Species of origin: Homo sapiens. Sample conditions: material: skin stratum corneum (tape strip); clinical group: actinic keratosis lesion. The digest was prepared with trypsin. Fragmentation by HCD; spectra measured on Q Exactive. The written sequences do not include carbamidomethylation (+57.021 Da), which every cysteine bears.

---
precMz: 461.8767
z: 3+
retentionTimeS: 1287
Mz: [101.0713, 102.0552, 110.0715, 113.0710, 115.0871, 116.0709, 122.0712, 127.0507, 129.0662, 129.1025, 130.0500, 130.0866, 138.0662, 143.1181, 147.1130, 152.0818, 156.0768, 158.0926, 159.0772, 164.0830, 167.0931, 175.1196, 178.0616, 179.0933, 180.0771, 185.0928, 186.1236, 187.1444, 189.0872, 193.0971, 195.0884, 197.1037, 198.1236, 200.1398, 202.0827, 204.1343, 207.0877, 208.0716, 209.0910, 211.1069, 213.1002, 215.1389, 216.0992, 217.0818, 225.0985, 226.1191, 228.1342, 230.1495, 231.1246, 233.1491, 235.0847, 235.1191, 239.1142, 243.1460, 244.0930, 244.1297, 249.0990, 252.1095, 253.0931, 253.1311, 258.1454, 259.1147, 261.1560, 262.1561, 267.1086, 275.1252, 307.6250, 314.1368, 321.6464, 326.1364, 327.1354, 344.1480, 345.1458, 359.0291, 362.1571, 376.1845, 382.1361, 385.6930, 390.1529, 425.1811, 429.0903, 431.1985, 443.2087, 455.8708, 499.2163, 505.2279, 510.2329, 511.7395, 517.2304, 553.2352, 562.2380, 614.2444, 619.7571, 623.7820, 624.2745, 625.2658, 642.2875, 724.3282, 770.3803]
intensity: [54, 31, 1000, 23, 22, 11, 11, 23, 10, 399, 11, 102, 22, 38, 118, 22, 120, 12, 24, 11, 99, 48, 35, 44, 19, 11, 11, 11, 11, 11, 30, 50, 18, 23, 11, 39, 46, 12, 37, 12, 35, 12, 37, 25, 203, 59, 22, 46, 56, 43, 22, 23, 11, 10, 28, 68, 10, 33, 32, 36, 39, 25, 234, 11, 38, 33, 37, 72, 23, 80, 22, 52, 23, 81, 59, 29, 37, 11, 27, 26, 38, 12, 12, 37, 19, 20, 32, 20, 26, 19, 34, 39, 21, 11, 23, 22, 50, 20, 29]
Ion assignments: 147.1130: y(1) +K; 261.1560: y(2) +N; 376.1845: y(3) +D; 505.2279: y(4) +E; 642.2875: y(5) +H; 321.6464: y(5)²⁺; 770.3803: y(6) +K; 385.6930: y(6)²⁺; 443.2087: y(7)²⁺ +D; 511.7395: y(8)²⁺ +H; 623.7820: y(10)²⁺ +SH; 225.0985: b(2) +HS; 362.1571: b(3) +H; 499.2163: b(4) +H; 614.2444: b(5) +D; 307.6250: b(5)²⁺; 562.2380: b(9)²⁺; 129.1025: y(1)-H2O; 130.0866: y(1)-NH3; 243.1460: y(2)-H2O; 244.1297: y(2)-NH3; 624.2745: y(5)-H2O; 207.0877: b(2)-H2O; 344.1480: b(3)-H2O; 724.3282: b(6)-H2O; 431.1985: b(7)-H2O²⁺; 553.2352: b(9)-H2O²⁺; 197.1037: a(2); 455.8708: prec-H2O³⁺; 239.1142: int(HE-CO); 249.0990: int(HE-H2O); 253.0931: int(HD); 267.1086: int(HE); 275.1252: int(HH); 382.1361: int(HED); 390.1529: int(HHD); 510.2329: int(DKHE); 102.0552: E immonium; 110.0715: H immonium
Ranking:
1. HSHHDKHEDNK | almost certain
Chemical formula: C56H82N22O20
Mass error: +0.5 ppm
Intensity explained: 62%
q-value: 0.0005
From protein: Filaggrin (FLG, P20930)
Location: 104-114
Organism: Homo sapiens